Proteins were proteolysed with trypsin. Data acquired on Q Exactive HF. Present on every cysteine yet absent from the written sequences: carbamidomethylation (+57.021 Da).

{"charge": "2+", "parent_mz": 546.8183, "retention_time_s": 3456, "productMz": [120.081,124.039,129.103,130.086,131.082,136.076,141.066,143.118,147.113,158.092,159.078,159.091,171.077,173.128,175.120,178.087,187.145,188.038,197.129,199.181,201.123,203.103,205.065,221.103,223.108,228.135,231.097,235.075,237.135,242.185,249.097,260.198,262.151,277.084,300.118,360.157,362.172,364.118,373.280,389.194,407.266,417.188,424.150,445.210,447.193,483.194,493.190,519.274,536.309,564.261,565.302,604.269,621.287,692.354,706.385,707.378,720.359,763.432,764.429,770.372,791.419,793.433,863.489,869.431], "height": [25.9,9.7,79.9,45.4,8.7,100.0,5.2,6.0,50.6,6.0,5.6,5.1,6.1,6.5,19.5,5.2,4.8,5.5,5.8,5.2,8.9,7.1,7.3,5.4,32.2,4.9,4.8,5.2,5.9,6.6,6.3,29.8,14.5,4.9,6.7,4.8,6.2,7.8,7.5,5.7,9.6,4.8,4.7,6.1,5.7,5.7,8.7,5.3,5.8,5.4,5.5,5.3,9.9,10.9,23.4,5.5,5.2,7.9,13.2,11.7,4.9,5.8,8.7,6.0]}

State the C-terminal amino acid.
K = lysine.

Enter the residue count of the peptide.
The peptide has 9 residues.

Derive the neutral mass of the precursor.
Taking the proton mass 1.00728 off the m/z and then multiplying by 2 gives 1091.622 Da.

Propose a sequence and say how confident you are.
KTEFDVILK
Reliability: 0.99
Other possibilities: n/a

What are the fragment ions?
m/z 120.081: imm(F)
m/z 129.103: y1-H2O
m/z 130.086: y1-NH3
m/z 147.113: y1
m/z 242.185: y2-H2O
m/z 260.198: y2
m/z 362.172: internal-FDV
m/z 373.280: y3
m/z 493.190: internal-TEFD
m/z 604.269: b5-NH3
m/z 621.287: b5
m/z 720.359: b6
m/z 863.489: y7